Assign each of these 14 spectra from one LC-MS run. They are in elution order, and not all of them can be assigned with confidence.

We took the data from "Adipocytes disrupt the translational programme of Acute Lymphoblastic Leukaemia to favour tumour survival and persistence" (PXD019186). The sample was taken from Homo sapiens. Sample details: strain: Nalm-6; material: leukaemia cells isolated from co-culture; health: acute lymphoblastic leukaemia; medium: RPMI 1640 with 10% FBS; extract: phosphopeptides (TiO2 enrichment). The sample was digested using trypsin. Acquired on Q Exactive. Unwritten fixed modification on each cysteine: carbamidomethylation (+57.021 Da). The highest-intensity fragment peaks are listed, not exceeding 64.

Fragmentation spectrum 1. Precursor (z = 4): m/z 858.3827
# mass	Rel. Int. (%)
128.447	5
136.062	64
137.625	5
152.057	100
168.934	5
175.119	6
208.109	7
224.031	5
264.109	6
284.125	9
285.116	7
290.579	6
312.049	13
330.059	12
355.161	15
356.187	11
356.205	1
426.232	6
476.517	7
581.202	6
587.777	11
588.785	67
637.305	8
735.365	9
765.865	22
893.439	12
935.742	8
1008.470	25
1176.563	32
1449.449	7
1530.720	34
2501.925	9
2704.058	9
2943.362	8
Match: AGSSASS[Phospho]PPSASSSPHPSAAVPAADPADSASGSSNKR (prob. 15%); AGSSASSPPSASSS[Phospho]PHPSAAVPAADPADSASGSSNKR (prob. 15%); another sequence or form (prob. 70%)
Annotated peaks under the best match: {"y1+": 175.119, "internal-ADP": 284.125, "b4-H2O+": 285.116, "internal-PAAD": 355.161, "internal-PSAAV": 426.232, "y12++": 588.785, "y7+": 735.365, "y16++": 765.865, "y9+": 893.439, "y10+": 1008.470, "y12+": 1176.563, "y16+": 1530.720}

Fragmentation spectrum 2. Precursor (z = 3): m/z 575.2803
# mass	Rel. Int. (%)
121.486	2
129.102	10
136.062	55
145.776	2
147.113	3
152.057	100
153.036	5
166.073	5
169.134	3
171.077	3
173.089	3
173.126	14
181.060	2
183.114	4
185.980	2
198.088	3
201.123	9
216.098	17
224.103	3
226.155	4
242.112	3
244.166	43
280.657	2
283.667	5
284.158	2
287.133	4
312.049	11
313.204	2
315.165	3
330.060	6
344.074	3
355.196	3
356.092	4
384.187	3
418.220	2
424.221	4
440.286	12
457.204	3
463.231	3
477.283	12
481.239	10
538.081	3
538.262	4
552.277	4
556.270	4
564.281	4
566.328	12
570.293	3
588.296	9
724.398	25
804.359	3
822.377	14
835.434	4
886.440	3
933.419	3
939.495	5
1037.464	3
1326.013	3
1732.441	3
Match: ISTASQVSQGTGS[Phospho]PVPK (prob. 99%)
PTMs: phosphorylation on S13 | Molecular formula: C69H119N20O29P | Monoisotopic mass: 1722.8189 Da | Protein: YEATS domain-containing protein 2 (YEATS2, Q9ULM3)
Annotated peaks: {"y1-H2O+": 129.102, "y1+": 147.113, "a2+": 173.126, "b2-H2O+": 183.114, "internal-GTG-H2O": 198.088, "b2+": 201.123, "internal-GTG": 216.098, "y2-H2O+": 226.155, "y2+": 244.166, "y6-H3PO4++": 283.667, "b3-H2O+": 284.158, "internal-ASQ": 287.133, "internal-SQV": 315.165, "b4-H2O+": 355.196, "y4+": 440.286, "y6-H3PO4+": 566.328, "b6-H2O+": 570.293, "b6+": 588.296, "y8-H3PO4+": 724.398, "y8-H2O+": 804.359, "y8+": 822.377, "y10-H3PO4+": 939.495, "y10+": 1037.464}

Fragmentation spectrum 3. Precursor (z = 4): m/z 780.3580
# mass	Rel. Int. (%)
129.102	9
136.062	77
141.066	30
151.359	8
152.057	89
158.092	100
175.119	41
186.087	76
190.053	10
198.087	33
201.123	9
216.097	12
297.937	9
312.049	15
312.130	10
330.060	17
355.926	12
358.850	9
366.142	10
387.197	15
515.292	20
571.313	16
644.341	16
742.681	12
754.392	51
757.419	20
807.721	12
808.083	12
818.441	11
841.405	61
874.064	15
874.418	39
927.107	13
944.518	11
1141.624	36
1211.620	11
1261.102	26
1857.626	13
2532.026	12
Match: NAGSAVTMSDEHANKPAES[Phospho]PTSVLEKPDR (prob. 90%)
PTMs: phosphorylation on S19 | Molecular formula: C125H205N38O51PS | Monoisotopic mass: 3117.4074 Da | Protein: Zinc finger protein 407 (ZNF407, Q9C0G0)
Annotated peaks: {"a2+": 158.092, "y1+": 175.119, "b2+": 186.087, "internal-AGS-H2O": 198.087, "internal-VT": 201.123, "internal-AGS": 216.097, "b4-H2O+": 312.130, "y3+": 387.197, "y4+": 515.292, "y10++": 571.313, "y5+": 644.341, "y14-H3PO4++": 754.392, "y6+": 757.419, "y15-H3PO4++": 818.441, "y10+": 1141.624, "y23-H3PO4++": 1261.102}

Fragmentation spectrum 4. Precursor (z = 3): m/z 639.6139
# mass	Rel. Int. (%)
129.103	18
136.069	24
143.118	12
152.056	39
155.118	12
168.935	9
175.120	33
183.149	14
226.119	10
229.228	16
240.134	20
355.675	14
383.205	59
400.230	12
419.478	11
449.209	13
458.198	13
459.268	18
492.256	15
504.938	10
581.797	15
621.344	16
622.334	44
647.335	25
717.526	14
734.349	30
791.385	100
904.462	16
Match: SGSS[Phospho]MKEEPLGSGMNAVR (prob. 35%); S[Phospho]GSSMKEEPLGSGMNAVR (prob. 30%); SGS[Phospho]SMKEEPLGSGMNAVR (prob. 25%)
Protein: Transcription factor COE1 (EBF1, Q9UH73)
Annotated peaks under the best match: {"y1+": 175.120, "b9-H3PO4++": 458.198, "y4+": 459.268, "y10-H2O++": 492.256, "y6+": 647.335, "y7+": 734.349, "y8+": 791.385, "y9+": 904.462}

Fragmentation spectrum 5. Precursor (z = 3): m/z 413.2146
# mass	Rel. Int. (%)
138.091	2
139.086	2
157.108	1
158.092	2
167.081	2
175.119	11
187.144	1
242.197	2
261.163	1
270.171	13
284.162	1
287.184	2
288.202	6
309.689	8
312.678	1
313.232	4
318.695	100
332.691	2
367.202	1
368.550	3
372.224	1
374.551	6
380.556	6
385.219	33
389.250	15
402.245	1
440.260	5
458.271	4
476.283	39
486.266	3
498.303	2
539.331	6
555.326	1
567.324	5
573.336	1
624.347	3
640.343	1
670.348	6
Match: RIDIS[Phospho]PSTLR (prob. 99%)
PTMs: phosphorylation on S5 | Molecular formula: C49H89N16O19P | Monoisotopic mass: 1236.6228 Da | Protein: Bcl-2-associated transcription factor 1 (BCLAF1, Q9NYF8)
Annotated peaks: {"y1-H2O+": 157.108, "y1-NH3+": 158.092, "y1+": 175.119, "a2+": 242.197, "b5-H3PO4++": 284.162, "y2+": 288.202, "b6-H3PO4++": 332.691, "y3-NH3+": 372.224, "prec-H3PO4+++": 380.556, "b3+": 385.219, "y3+": 389.250, "y4-H2O+": 458.271, "y4+": 476.283, "b4+": 498.303, "y5-H2O+": 555.326, "b5-H3PO4+": 567.324, "y5+": 573.336}

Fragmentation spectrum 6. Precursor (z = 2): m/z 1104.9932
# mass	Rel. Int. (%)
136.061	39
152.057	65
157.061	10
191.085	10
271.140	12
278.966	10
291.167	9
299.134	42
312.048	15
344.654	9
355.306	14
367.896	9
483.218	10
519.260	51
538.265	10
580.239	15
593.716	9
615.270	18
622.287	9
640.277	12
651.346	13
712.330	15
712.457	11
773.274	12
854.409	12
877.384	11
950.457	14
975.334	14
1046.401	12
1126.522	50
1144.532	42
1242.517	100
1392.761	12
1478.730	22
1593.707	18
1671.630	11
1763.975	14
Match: AASSPSNPAALPVASDSS[Phospho]PMGSK (prob. 70%); AASSPSNPAALPVASDS[Phospho]SPMGSK (prob. 15%); AASSPSNPAALPVAS[Phospho]DSSPMGSK (prob. 5%)
Protein: Retinoic acid-induced protein 1 (RAI1, Q7Z5J4)
Annotated peaks under the best match: {"y3+": 291.167, "b4-H2O+": 299.134, "b6-H2O+": 483.218, "y5+": 519.260, "internal-PSNPAA": 538.265, "b7+": 615.270, "b8+": 712.330, "b10+": 854.409, "y9-H3PO4+": 877.384, "b11-NH3+": 950.457, "y9+": 975.334, "y10+": 1046.401, "y12-H3PO4+": 1144.532, "y12+": 1242.517}

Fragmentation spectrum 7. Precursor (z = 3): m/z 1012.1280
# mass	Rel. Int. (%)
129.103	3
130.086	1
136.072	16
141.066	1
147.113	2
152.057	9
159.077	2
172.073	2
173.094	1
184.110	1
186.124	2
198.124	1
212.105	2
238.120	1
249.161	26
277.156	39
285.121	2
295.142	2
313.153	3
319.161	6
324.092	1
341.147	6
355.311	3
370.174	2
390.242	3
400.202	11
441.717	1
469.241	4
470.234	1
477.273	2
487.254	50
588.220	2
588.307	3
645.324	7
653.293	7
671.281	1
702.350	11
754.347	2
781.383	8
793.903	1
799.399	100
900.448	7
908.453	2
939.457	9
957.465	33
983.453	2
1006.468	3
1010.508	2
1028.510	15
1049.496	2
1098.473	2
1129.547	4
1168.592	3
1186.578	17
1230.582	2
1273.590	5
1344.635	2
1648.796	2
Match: IYISNTFS[Phospho]PSKAEGDSAGTAGTPGGTPAGDK (prob. 80%); IYISNTFSPS[Phospho]KAEGDSAGTAGTPGGTPAGDK (prob. 15%)
Protein: SWI/SNF-related matrix-associated actin-dependent regulator of chromatin subfamily D member 2 (SMARCD2, Q92925)
Annotated peaks under the best match: {"y1-H2O+": 129.103, "y1-NH3+": 130.086, "internal-SA-H2O": 141.066, "y1+": 147.113, "internal-SA": 159.077, "internal-TA": 173.094, "internal-PGG": 212.105, "a2+": 249.161, "b2+": 277.156, "internal-GTPG": 313.153, "y3+": 319.161, "internal-PAGD": 341.147, "b3+": 390.242, "y9++": 400.202, "y10-H2O++": 441.717, "y5-H2O+": 469.241, "y5-NH3+": 470.234, "b4+": 477.273, "y5+": 487.254, "y6+": 588.307, "y7+": 645.324, "y8+": 702.350, "y9-H2O+": 781.383, "y9+": 799.399, "y10+": 900.448, "b8-H3PO4+": 908.453, "y11-H2O+": 939.457, "y11+": 957.465, "prec-NH3+++": 1006.468, "y12-H2O+": 1010.508, "y12+": 1028.510, "y24-H3PO4++": 1049.496, "y24++": 1098.473, "y13+": 1129.547, "y14+": 1186.578, "y27-H3PO4++": 1230.582, "y16+": 1344.635}

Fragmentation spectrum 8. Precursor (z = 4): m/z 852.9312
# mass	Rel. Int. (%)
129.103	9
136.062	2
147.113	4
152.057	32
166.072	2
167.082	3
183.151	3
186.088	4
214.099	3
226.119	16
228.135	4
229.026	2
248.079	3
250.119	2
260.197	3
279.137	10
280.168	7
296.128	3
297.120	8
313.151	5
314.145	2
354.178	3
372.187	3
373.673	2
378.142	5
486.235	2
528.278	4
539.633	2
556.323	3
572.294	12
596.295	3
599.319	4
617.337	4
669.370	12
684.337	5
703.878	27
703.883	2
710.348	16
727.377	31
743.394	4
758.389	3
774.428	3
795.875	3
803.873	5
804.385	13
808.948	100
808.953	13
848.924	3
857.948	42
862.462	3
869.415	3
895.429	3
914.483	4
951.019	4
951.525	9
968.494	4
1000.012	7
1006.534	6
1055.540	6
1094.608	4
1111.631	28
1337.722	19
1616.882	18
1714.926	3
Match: NKENLQPQSSGVQGQVPIS[Phospho]PEPLQRPEMLK (prob. 90%)
PTMs: phosphorylation on S19 | Molecular formula: C143H239N42O50PS | Monoisotopic mass: 3407.6909 Da | Protein: CUE domain-containing protein 2 (CUEDC2, Q9H467)
Annotated peaks: {"y1-H2O+": 129.103, "y1+": 147.113, "internal-QG": 186.088, "b2-NH3+": 226.119, "internal-NL": 228.135, "y2+": 260.197, "internal-PQS": 313.151, "internal-QGQ": 314.145, "b3-H2O+": 354.178, "b3+": 372.187, "internal-PIS[Phospho]": 378.142, "b4+": 486.235, "y9++": 556.323, "y14+++": 572.294, "b5+": 599.319, "y5+": 617.337, "y11++": 669.370, "y12-H3PO4++": 703.878, "b6-NH3+": 710.348, "b6+": 727.377, "y14-H3PO4++": 808.948, "y14-H2O++": 848.924, "y14++": 857.948, "y17-H3PO4++": 951.019, "y17-H3PO4++ isotope": 951.525, "y17++": 1000.012, "y18-NH3++": 1055.540, "y9-NH3+": 1094.608, "y9+": 1111.631, "y11+": 1337.722, "y14-H3PO4+": 1616.882}

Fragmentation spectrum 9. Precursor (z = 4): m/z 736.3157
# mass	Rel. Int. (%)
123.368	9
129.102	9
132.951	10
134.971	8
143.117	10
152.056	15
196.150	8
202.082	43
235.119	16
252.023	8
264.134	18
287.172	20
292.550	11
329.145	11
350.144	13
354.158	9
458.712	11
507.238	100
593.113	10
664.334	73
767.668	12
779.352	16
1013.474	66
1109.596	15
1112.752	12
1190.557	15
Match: SGGLQT[Phospho]PECLSREGS[Phospho]PIPHDPEFGSK (prob. 40%); SGGLQTPECLS[Phospho]REGS[Phospho]PIPHDPEFGSK (prob. 10%); SGGLQT[Phospho]PECLS[Phospho]REGSPIPHDPEFGSK (prob. 10%); another sequence or form (prob. 40%)
Annotated peaks under the best match: {"y1-H2O+": 129.102, "b3+": 202.082, "internal-PH": 235.119, "internal-PHD": 350.144, "y8++": 458.712, "y9++": 507.238, "y6+": 664.334, "y7+": 779.352, "y9+": 1013.474}

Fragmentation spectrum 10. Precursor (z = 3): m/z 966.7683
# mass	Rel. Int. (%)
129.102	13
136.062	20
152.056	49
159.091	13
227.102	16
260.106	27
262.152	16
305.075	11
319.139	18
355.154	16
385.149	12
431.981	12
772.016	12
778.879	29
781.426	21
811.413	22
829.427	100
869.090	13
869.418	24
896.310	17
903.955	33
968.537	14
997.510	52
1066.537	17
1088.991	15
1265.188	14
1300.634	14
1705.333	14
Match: MQNGFGSPEPSLPGTPHS[Phospho]PAPPSGGTWK (prob. 55%); another sequence or form (prob. 45%)
Annotated peaks: {"y1-H2O+": 129.102, "imm. W": 159.091, "internal-PE": 227.102, "b2+": 260.106, "internal-NGF": 319.139, "y8-H2O+": 811.413, "y8+": 829.427, "y10+": 997.510, "y11-H3PO4+": 1066.537, "y21++": 1088.991, "y13-H3PO4+": 1300.634}

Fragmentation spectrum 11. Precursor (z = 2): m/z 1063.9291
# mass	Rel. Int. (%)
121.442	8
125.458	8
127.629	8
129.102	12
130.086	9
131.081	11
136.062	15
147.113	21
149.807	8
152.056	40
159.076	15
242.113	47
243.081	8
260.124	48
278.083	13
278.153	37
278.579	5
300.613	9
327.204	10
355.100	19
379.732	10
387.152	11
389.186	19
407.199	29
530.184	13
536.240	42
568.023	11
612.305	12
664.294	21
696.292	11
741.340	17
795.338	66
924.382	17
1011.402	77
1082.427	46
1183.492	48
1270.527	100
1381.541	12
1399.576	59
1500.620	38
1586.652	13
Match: SATLS[Phospho]STESTASEMQEEMK (prob. 85%); SATLSS[Phospho]TESTASEMQEEMK (prob. 10%)
PTMs: phosphorylation on S5 | Molecular formula: C80H136N21O40PS2 | Monoisotopic mass: 2125.8432 Da | Protein: A-kinase anchor protein 12 (AKAP12, Q02952)
Annotated peaks under the best match: {"y1-H2O+": 129.102, "y1-NH3+": 130.086, "a2+": 131.081, "y1+": 147.113, "b2+": 159.076, "b3-H2O+": 242.113, "b3+": 260.124, "y2+": 278.153, "internal-QEE": 387.152, "y3-H2O+": 389.186, "y3+": 407.199, "y4+": 536.240, "y5+": 664.294, "y6+": 795.338, "y7+": 924.382, "y8+": 1011.402, "y10+": 1183.492, "y11+": 1270.527, "y12-H2O+": 1381.541, "y12+": 1399.576, "y13+": 1500.620}

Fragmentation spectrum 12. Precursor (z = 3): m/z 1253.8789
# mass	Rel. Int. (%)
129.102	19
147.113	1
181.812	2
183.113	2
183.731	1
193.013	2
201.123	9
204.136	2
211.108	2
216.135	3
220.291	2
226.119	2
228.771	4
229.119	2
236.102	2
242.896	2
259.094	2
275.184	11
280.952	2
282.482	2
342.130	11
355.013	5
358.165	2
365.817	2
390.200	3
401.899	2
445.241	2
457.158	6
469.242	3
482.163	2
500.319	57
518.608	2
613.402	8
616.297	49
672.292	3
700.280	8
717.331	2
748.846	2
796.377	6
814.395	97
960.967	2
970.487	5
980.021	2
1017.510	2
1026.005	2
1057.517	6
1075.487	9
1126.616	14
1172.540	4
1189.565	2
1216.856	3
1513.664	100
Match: SKPSS[Phospho]PVVS[Phospho]EKEFNLDDNIPEDDSGVPTPEDAGK (prob. 60%); SKPS[Phospho]SPVVS[Phospho]EKEFNLDDNIPEDDSGVPTPEDAGK (prob. 20%); SKPS[Phospho]S[Phospho]PVVSEKEFNLDDNIPEDDSGVPTPEDAGK (prob. 5%); another sequence or form (prob. 15%)
Protein: SAM and SH3 domain-containing protein 3 (SASH3, O75995)
Annotated peaks under the best match: {"y1-H2O+": 129.102, "y1+": 147.113, "internal-LD-CO": 201.123, "y2+": 204.136, "b2+": 216.135, "internal-LD": 229.119, "internal-PED": 342.130, "y4+": 390.200, "internal-PEDD": 457.158, "b5-H3PO4+": 469.242, "y6+": 616.297, "y8-H2O+": 796.377, "y8+": 814.395, "y10+": 970.487, "y11+": 1057.517, "y12+": 1172.540, "y15+": 1513.664}

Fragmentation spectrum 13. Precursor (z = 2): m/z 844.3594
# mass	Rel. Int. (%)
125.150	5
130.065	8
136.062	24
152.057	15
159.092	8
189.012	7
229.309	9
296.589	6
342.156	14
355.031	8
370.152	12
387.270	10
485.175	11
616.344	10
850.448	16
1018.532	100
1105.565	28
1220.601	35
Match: NS[Phospho]WDSPAFSNDVIR (prob. 90%)
PTMs: phosphorylation on S2 | Molecular formula: C70H103N20O27P | Monoisotopic mass: 1686.7039 Da | Protein: IQ motif and SEC7 domain-containing protein 1 (IQSEC1, Q6DN90)
Annotated peaks: {"imm. W": 159.092, "b3-H3PO4+": 370.152, "y3+": 387.270, "b4-H3PO4+": 485.175, "y5+": 616.344, "y7+": 850.448, "y9+": 1018.532, "y10+": 1105.565, "y11+": 1220.601}

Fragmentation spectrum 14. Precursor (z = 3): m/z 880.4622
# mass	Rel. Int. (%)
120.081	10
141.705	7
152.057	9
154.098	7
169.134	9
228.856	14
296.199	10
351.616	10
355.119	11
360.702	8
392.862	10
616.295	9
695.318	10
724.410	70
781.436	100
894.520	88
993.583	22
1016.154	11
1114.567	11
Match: AT[Phospho]PTKAPAPVVLGS[Phospho]PVVLGPPVGQAR (prob. 45%); ATPT[Phospho]KAPAPVVLGS[Phospho]PVVLGPPVGQAR (prob. 10%); AT[Phospho]PT[Phospho]KAPAPVVLGSPVVLGPPVGQAR (prob. 5%); another sequence or form (prob. 40%)
Annotated peaks under the best match: {"internal-PVV": 296.199, "b8-H3PO4++": 360.702, "y7+": 724.410, "y8+": 781.436, "y9+": 894.520, "y10+": 993.583}